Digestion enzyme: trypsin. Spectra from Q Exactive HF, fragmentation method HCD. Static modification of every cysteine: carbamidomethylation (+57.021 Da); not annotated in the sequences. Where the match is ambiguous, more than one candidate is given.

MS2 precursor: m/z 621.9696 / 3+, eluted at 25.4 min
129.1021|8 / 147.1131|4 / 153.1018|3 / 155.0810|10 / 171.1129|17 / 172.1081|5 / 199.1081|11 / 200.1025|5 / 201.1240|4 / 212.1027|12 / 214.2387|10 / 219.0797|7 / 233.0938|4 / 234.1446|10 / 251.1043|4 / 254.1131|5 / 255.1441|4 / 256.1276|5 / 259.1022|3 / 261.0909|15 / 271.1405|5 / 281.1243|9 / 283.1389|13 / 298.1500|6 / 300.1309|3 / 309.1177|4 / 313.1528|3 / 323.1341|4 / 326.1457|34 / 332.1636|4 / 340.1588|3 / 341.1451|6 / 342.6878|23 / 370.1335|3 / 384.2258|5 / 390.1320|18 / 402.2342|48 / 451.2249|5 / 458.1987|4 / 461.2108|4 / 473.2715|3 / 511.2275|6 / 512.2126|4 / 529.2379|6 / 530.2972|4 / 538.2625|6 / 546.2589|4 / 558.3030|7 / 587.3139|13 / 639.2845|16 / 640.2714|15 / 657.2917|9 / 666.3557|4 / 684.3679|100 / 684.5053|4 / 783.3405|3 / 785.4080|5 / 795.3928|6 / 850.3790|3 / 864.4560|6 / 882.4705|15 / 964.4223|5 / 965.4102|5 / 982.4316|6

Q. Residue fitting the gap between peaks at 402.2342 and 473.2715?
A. gap=71.0373; residue=alanine (A); residue mass=71.0371

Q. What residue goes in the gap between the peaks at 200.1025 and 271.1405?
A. The gap is 71.0380, which matches alanine (A), residue mass 71.0371.

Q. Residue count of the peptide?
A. Its length is 21 residues.

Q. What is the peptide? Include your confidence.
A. QAASGNQPGGNPTPGGAPASK (confidence 99%)

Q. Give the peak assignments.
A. 129.10 [y1-H2O] | 147.11 [y1] | 155.08 [int PG] | 171.11 [int PT-CO] | 172.11 [a2] | 199.11 [int PT] | 200.10 [b2] | 212.10 [int NP] | 234.14 [y2] | 254.11 [b3-NH3] | 256.13 [int TPG] | 259.10 [int SGN] | 271.14 [b3] | 283.14 [int QPG] | 300.13 [int GNQ] | 313.15 [int NPT] | 326.15 [int PGGN] | 340.16 [b4-H2O] | 341.15 [b4-NH3] | 342.69 [y8^2] | 384.23 [y4-H2O] | 402.23 [y4] | 473.27 [y5] | 511.23 [b6-H2O] | 512.21 [b6-NH3] | 529.24 [b6] | 530.30 [y6] | 587.31 [y7] | 639.28 [b7-H2O] | 640.27 [b7-NH3] | 657.29 [b7] | 666.36 [y8-H2O] | 684.37 [y8] | 785.41 [y9] | 850.38 [b10-H2O] | 864.46 [y10-H2O] | 882.47 [y10] | 964.42 [b11-H2O] | 965.41 [b11-NH3] | 982.43 [b11]

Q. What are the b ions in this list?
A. b2, b3, b6, b7 and b11.

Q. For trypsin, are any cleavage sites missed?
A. The peptide contains none.